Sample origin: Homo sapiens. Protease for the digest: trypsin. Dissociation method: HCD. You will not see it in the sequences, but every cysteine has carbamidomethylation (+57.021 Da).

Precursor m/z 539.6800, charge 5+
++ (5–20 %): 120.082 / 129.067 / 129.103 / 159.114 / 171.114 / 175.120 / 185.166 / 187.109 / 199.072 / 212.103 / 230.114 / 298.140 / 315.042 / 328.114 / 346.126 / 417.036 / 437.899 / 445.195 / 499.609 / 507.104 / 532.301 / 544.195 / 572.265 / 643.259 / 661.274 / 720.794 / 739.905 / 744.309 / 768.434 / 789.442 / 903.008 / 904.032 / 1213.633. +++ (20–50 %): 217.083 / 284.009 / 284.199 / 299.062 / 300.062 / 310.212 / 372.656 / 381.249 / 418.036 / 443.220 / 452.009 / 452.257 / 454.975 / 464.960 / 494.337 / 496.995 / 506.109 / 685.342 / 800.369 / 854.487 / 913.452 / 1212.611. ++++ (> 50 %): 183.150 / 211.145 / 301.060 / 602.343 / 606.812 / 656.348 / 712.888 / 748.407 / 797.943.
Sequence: VSEESETQPLVALVGNKIDLEHMR, probability 99%
Mods: none
Mass error: -2.2 ppm
Matched intensity: 68%
From protein: Ras-related protein Rab-28 (RAB28, P51157)
Organism: Homo sapiens
Residues whose order the peaks leave open: V1-S2, S5-E6, T7-Q8, G15-K17, H22-M23
Peak assignments:
* 175.120 = y1
* 443.220 = y3
* 572.265 = y4
* 685.342 = y5
* 800.369 = y6
* 913.452 = y7
* 1212.611 = y10
* 606.812 = y10++
* 656.348 = y11++
* 437.899 = y11+++
* 712.888 = y12++
* 748.407 = y13++
* 797.943 = y14++
* 532.301 = y14+++
* 854.487 = y15++
* 903.008 = y16++
* 602.343 = y16+++
* 187.109 = b2
* 445.195 = b4
* 661.274 = b6
* 739.905 = y13-NH3++
* 789.442 = y14-NH3++
* 298.140 = b3-H2O
* 643.259 = b6-H2O
* 744.309 = b7-H2O
* 159.114 = a2
* 171.114 = int(VA)
* 183.150 = int(PL-CO)
* 199.072 = int(SE-H2O)
* 211.145 = int(PL)
* 212.103 = int(TQ-H2O)
* 217.083 = int(SE)
* 230.114 = int(TQ)
* 284.199 = int(LVA)
* 310.212 = int(PLV)
* 328.114 = int(SEE-H2O)
* 346.126 = int(SEE)
* 381.249 = int(PLVA)
* 494.337 = int(PLVAL)